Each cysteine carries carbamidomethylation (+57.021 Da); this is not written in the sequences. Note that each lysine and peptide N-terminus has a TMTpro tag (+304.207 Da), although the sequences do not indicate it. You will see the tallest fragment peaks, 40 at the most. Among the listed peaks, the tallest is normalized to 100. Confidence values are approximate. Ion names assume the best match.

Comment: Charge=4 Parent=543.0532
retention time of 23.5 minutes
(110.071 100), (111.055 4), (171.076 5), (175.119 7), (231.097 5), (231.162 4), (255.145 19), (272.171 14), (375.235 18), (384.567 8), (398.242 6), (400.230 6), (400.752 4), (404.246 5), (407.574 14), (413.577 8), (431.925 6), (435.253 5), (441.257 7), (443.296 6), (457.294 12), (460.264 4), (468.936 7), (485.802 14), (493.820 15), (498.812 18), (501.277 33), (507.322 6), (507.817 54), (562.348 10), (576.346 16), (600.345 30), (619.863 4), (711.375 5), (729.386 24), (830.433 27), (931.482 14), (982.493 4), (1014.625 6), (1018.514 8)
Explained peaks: 175.119 = y1 +R | 272.171 = y2 +P | 400.230 = y3 +Q | 501.277 = y4 +T | 600.345 = y5 +V | 729.386 = y6 +E | 830.433 = y7 +T | 931.482 = y8 +T | 1018.514 = y9 +S | 231.162 = b1(2+) +R | 400.752 = b4(2+) +PEL | 457.294 = b5(2+) +L | 1014.625 = b6 +T | 507.817 = b6(2+) | 576.346 = b7(2+) +H | 384.567 = b7(3+) | 619.863 = b8(2+) +S | 413.577 = b8(3+) | 255.145 = y2-NH3 | 711.375 = y6-H2O | 498.812 = b6-H2O(2+) | 231.097 = internal-TE | 110.071 = imm. H
Proposed peptide: RPELLTHSTTEVTQPR
Conf.: 99%
PTMs: only the fixed ones | Molecular formula: C87[13C]7H158N26[15N]2O30 | Bond coverage: 13 of 15 | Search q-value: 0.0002 | Protein match: General transcription factor II-I (GTF2I, P78347) | Position in protein: 540-555

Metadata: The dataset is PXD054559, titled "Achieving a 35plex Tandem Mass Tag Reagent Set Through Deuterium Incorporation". Material from Homo sapiens was analysed. The sample: material: cells. Protease used: trypsin. Frag. method: HCD.